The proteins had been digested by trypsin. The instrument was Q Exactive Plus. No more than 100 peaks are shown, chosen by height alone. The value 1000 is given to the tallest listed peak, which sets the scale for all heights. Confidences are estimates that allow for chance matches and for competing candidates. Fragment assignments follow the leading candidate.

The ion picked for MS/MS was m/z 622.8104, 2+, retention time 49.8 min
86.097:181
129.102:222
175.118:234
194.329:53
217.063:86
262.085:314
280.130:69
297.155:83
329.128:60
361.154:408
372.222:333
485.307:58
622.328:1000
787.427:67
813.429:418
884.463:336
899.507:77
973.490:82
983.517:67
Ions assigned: y(3) at 372.222 | y(4) at 485.307 | y(7) at 813.429 | y(8) at 884.463 | y(9) at 983.517 | b(2) at 262.085 | b(3) at 361.154 | y(1)-H2O at 129.102 | b(3)-CH4SO at 297.155 | PAC[+57.0215] internal at 329.128 | immonium L/I at 86.097
Suggested sequence: M[+15.9949]NVAPAC[+57.0215]LPQK (firm, 99%)
Modifications: oxidation on M1 and carbamidomethylation on C7 | Elemental formula: C52H89N15O16S2 | Precursor mass error: +0.7 ppm | Bond coverage: 5 of 10